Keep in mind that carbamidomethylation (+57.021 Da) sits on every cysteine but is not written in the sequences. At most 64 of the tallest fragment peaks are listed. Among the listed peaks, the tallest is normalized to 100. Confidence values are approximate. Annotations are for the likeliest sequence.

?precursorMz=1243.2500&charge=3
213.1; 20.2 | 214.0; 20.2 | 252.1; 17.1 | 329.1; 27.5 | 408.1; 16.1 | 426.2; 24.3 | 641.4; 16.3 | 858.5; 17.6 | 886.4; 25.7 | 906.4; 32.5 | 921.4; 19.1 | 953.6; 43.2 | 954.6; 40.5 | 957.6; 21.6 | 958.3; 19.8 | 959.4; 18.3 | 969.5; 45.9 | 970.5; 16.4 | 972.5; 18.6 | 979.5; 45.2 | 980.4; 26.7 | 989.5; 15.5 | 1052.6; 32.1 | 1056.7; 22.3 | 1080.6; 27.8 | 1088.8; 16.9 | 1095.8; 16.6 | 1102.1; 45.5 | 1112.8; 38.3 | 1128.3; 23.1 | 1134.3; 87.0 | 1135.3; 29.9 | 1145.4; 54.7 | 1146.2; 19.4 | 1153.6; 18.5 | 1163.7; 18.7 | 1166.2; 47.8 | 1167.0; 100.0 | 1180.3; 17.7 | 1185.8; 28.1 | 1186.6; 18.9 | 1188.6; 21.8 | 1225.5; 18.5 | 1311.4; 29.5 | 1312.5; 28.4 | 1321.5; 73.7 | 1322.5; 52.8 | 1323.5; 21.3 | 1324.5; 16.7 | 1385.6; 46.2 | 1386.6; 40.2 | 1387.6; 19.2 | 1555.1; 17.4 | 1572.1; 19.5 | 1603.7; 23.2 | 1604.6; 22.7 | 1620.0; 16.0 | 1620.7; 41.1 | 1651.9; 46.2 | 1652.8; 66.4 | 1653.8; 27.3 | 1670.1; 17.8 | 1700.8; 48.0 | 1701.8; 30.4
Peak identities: no assignments
Call: not identified

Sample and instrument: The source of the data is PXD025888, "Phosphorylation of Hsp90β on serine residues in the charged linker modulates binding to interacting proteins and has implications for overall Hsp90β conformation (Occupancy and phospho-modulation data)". The analysed material came from Homo sapiens. Data were collected on Orbitrap Fusion. MS2 resolution: low (0.5 m/z tolerance).